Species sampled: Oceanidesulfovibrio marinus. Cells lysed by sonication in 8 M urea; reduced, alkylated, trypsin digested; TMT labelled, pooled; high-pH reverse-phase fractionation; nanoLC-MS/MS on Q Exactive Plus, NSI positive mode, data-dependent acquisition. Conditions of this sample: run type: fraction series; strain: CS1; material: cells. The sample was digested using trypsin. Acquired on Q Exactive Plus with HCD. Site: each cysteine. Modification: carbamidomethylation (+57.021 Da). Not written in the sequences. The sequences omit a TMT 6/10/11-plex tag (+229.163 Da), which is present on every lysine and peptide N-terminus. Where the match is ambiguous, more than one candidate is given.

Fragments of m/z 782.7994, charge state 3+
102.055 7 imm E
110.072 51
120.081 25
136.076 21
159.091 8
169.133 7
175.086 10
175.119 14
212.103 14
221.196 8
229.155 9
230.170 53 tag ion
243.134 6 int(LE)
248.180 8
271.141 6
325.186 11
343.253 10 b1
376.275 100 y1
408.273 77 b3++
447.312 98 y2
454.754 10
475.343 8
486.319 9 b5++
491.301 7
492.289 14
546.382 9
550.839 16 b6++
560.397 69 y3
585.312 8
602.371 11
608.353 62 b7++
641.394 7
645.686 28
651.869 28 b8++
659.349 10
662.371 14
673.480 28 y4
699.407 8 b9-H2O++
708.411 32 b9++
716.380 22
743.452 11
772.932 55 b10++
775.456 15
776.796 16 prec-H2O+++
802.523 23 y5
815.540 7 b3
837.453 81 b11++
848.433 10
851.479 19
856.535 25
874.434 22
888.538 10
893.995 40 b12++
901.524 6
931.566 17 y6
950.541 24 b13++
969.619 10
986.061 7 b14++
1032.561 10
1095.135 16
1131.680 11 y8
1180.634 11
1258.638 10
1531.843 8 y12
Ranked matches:
1. IKDGVEDSLEELLAK, probability 99%
Mods: only the fixed ones
Mass error: +4.3 ppm
Matched intensity: 63%
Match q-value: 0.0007
Organism: Oceanidesulfovibrio marinus
Measured neutral mass: 2345.376 Da
Termini: one end was not made by the enzyme
Residues whose order the peaks leave open: K2-D3, G4-V5